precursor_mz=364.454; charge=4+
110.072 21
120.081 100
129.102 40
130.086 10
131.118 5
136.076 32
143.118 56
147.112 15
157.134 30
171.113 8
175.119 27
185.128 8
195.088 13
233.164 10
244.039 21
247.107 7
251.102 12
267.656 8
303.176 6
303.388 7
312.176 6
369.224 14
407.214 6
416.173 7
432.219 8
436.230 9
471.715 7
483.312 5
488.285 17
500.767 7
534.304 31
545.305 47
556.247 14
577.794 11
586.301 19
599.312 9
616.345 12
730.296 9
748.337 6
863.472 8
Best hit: IGIGNHNSKPVYR
Match confidence: high
Modified residues: none; Molecular formula: C64H103N21O18; Intensity explained: 36%; Bond coverage: 6 of 12; Protein: RNA polymerase-associated protein RTF1 homolog (RTF1, Q92541); Location: 389-401; Species: Homo sapiens; Measured neutral mass: 1453.787 Da
Marked peaks: {"175.119": "y1", "534.304": "y4", "267.656": "y4^2", "863.472": "y7", "500.767": "y8^2", "586.301": "y10^2", "171.113": "b2", "577.794": "y10-17^2", "143.118": "a2", "488.285": "internal-KPVY", "110.072": "Imm-H", "136.076": "Imm-Y"}

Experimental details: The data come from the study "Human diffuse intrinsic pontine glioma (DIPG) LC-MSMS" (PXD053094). Sample origin: Homo sapiens. Sample details: material: anti-Flag immunoprecipitate from whole-cell lysate; extract: Flag affinity pull-down, SDS-PAGE gel bands. Proteins were subjected to digestion with trypsin. How were the spectra acquired? On Q Exactive HF, using HCD.